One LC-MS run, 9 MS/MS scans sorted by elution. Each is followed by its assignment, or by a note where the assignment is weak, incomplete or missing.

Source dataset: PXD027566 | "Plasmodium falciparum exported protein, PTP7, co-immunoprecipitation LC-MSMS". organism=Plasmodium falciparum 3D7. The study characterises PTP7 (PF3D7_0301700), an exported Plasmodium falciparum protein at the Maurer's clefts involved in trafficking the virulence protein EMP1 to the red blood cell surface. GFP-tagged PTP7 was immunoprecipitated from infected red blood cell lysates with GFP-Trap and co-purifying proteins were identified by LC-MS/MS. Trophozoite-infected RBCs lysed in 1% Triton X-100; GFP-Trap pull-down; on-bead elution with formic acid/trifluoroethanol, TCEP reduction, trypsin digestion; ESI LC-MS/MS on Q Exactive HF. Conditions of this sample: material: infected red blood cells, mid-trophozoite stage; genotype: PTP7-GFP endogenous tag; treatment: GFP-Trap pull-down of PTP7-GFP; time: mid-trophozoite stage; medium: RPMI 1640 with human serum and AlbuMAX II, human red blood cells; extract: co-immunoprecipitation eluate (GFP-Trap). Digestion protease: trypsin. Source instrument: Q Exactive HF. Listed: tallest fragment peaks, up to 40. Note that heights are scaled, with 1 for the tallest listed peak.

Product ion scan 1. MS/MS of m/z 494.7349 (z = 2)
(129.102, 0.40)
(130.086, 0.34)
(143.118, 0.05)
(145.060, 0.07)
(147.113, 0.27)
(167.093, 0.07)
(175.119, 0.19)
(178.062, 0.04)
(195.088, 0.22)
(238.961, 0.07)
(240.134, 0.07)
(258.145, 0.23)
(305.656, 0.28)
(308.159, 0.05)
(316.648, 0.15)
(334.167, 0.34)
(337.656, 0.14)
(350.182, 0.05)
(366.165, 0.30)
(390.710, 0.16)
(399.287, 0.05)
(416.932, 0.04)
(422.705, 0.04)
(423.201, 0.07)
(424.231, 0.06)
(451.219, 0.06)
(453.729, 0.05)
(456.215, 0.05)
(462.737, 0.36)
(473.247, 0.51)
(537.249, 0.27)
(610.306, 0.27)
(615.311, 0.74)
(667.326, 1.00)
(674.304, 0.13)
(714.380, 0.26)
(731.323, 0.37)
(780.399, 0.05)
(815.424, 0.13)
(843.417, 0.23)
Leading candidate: SGIGHNM[Oxidation]TR - 99%
Explained peaks: y1+ at 175.119 | y3+ at 423.201 | y4+ at 537.249 | y5+ at 674.304 | y5++ at 337.656 | y6+ at 731.323 | y6++ at 366.165 | y7++ at 422.705 | y8++ at 451.219 | b2+ at 145.060 | b3+ at 258.145 | y4-CH4SO+ at 473.247 | y5-CH4SO+ at 610.306 | y5-CH4SO++ at 305.656 | y6-CH4SO+ at 667.326 | y6-CH4SO++ at 334.167 | y7-CH4SO++ at 390.710 | b3-H2O+ at 240.134 | precursor-CH4SO++ at 462.737

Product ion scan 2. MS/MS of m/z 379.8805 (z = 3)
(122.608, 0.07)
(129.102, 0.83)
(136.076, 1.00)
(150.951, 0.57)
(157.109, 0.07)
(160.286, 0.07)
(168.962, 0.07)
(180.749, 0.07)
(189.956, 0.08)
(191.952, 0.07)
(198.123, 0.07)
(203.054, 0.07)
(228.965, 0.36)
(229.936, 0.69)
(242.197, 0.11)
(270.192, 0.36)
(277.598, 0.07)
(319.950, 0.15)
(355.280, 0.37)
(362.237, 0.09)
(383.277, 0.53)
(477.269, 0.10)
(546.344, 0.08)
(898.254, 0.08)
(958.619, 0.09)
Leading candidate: RLIYDDSKK - 90%
Explained peaks: y3+ at 362.237 | y4+ at 477.269 | b2+ at 270.192 | b3+ at 383.277 | b4+ at 546.344 | y1-H2O+ at 129.102 | a2+ at 242.197 | a3+ at 355.280 | Imm-Y at 136.076

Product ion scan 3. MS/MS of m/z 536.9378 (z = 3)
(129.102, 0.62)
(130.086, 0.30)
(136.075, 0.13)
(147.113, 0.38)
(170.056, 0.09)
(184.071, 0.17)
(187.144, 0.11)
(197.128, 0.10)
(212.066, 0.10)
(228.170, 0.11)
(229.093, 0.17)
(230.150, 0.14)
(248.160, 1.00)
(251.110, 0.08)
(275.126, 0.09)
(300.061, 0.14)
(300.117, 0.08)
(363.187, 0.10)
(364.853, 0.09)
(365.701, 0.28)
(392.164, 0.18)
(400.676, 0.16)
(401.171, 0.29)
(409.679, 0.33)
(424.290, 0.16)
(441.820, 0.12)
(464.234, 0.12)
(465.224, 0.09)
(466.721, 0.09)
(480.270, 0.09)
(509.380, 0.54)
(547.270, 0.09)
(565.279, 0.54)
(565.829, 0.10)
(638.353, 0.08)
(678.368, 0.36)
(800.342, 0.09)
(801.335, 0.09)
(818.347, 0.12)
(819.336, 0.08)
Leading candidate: NNVHHDTILTTDTK - 99%
Explained peaks: y1+ at 147.113 | y2+ at 248.160 | y3+ at 363.187 | y4+ at 464.234 | y5+ at 565.279 | y6+ at 678.368 | b2+ at 229.093 | b4+ at 465.224 | b7+ at 818.347 | b7++ at 409.679 | y1-H2O+ at 129.102 | y1-NH3+ at 130.086 | y2-H2O+ at 230.150 | y5-H2O+ at 547.270 | b2-NH3+ at 212.066 | b7-H2O+ at 800.342 | b7-NH3+ at 801.335 | b7-H2O++ at 400.676 | b7-NH3++ at 401.171 | internal-HH at 275.126

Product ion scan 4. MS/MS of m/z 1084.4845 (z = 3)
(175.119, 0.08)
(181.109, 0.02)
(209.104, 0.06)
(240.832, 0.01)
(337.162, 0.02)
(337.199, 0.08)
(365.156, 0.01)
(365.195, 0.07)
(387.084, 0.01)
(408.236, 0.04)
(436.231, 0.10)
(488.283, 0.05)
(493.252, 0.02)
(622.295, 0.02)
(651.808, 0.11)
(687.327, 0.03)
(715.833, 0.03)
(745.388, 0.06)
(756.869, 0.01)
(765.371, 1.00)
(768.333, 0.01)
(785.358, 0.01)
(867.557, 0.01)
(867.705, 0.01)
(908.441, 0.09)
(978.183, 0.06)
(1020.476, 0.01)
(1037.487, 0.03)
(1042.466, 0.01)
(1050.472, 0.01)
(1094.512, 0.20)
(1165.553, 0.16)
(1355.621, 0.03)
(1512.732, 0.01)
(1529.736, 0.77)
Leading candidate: no reliable match

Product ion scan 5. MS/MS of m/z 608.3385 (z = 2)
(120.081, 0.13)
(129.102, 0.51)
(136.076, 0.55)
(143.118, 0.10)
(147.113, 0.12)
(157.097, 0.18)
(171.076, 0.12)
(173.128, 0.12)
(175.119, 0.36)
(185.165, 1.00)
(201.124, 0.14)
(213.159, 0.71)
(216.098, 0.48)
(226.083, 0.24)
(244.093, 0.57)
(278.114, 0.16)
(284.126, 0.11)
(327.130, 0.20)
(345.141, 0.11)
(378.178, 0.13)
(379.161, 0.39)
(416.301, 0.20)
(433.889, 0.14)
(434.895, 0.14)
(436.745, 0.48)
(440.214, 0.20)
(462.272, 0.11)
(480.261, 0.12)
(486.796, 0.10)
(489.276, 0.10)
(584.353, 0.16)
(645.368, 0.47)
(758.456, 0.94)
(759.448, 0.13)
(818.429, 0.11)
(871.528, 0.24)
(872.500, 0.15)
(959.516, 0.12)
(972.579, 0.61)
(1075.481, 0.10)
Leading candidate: NETILNDKLR - 98%
Explained peaks: y1+ at 175.119 | y3+ at 416.301 | y5+ at 645.368 | y6+ at 758.456 | y7+ at 871.528 | y8+ at 972.579 | y8++ at 486.796 | b2+ at 244.093 | b3+ at 345.141 | b2-H2O+ at 226.083 | b3-H2O+ at 327.130 | b4-H2O+ at 440.214 | a2+ at 216.098

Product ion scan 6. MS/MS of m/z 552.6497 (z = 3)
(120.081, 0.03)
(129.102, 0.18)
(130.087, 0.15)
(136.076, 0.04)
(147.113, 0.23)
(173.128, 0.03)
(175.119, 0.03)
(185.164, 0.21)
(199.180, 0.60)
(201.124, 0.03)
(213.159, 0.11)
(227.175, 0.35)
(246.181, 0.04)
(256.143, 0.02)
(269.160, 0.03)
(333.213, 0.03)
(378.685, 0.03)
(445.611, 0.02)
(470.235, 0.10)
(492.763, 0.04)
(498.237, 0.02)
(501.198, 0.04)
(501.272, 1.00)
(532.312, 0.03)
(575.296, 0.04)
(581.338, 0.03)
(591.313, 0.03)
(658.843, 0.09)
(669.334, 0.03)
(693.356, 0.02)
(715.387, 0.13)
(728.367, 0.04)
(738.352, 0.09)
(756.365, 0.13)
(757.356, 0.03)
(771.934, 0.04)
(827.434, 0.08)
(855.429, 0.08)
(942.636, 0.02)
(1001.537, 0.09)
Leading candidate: LLIVTDPRTDAQSVK - 99%
Explained peaks: y1+ at 147.113 | y2+ at 246.181 | y3+ at 333.213 | y5+ at 532.312 | y9+ at 1001.537 | y9++ at 501.272 | y12++ at 658.843 | y13++ at 715.387 | y14++ at 771.934 | b2+ at 227.175 | y1-H2O+ at 129.102 | y1-NH3+ at 130.087 | y9-NH3++ at 492.763 | a2+ at 199.180 | internal-VT-CO at 173.128 | internal-IV-CO at 185.164 | internal-VT at 201.124 | internal-IV at 213.159 | internal-TDPR at 470.235 | internal-PRTDAQ at 669.334

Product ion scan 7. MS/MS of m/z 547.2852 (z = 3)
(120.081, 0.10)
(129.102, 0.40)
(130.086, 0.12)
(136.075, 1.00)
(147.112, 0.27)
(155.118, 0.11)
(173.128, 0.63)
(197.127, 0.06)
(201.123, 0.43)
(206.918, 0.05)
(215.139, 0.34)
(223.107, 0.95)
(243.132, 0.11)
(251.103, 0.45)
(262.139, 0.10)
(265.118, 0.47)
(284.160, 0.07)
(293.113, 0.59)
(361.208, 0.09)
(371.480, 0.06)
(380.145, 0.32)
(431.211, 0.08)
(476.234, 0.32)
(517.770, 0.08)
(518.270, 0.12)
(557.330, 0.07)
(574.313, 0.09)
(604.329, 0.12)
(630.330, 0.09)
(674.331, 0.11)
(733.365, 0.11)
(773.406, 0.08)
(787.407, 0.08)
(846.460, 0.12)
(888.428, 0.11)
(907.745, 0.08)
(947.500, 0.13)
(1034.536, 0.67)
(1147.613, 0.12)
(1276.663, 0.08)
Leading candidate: LSYEISTLEKDVDK - 99%
Explained peaks: y1+ at 147.112 | y2+ at 262.139 | y3+ at 361.208 | y4+ at 476.234 | y5+ at 604.329 | y6+ at 733.365 | y7+ at 846.460 | y8+ at 947.500 | y9+ at 1034.536 | y9++ at 517.770 | y10+ at 1147.613 | y10++ at 574.313 | y11+ at 1276.663 | b2+ at 201.123 | y1-H2O+ at 129.102 | y1-NH3+ at 130.086 | a2+ at 173.128 | internal-TL-H2O at 197.127 | internal-TL at 215.139 | internal-SY-CO at 223.107 | internal-EI at 243.132 | internal-SY at 251.103 | internal-YE-CO at 265.118 | internal-YE at 293.113 | internal-SYE at 380.145 | internal-EIST at 431.211 | Imm-Y at 136.075

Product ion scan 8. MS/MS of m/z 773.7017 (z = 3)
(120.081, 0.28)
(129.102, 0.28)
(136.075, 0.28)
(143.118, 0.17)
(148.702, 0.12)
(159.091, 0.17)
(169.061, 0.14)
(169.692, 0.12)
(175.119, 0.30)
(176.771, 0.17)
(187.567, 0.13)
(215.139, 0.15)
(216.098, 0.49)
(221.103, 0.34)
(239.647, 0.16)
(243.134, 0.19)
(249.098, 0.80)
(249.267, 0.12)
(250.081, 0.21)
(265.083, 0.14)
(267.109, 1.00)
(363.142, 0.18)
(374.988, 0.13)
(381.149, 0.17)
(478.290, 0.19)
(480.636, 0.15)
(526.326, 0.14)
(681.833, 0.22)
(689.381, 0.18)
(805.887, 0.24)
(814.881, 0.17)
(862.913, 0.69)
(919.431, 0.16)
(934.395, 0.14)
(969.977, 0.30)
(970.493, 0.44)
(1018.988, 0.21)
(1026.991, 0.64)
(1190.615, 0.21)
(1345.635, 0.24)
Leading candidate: EHNTLNTFPNMALNEDFRR - 90%
Explained peaks: y1+ at 175.119 | y3+ at 478.290 | y3++ at 239.647 | y11++ at 681.833 | y13++ at 805.887 | y14++ at 862.913 | y16++ at 969.977 | y17++ at 1026.991 | b2+ at 267.109 | b3+ at 381.149 | y11-NH3+ at 1345.635 | b2-H2O+ at 249.098 | b3-H2O+ at 363.142 | internal-TL at 215.139 | internal-NT at 216.098 | Imm-F at 120.081

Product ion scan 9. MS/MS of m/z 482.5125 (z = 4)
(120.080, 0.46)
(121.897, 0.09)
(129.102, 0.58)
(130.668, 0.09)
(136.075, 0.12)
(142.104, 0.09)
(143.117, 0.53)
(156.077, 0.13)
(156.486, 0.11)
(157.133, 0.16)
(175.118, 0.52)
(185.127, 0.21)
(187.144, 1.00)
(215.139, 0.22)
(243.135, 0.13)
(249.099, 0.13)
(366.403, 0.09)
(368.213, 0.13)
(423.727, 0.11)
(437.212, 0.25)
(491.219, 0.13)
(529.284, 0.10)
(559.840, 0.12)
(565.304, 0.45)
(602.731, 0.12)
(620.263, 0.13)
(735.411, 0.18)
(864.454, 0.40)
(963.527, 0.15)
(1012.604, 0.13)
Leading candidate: TLQHELEIVEGIKFDR - 90%
Explained peaks: y1+ at 175.118 | y3+ at 437.212 | y4+ at 565.304 | y6+ at 735.411 | y6++ at 368.213 | y7+ at 864.454 | y8+ at 963.527 | b2+ at 215.139 | y7-H2O++ at 423.727 | a2+ at 187.144 | internal-EL at 243.135 | Imm-F at 120.080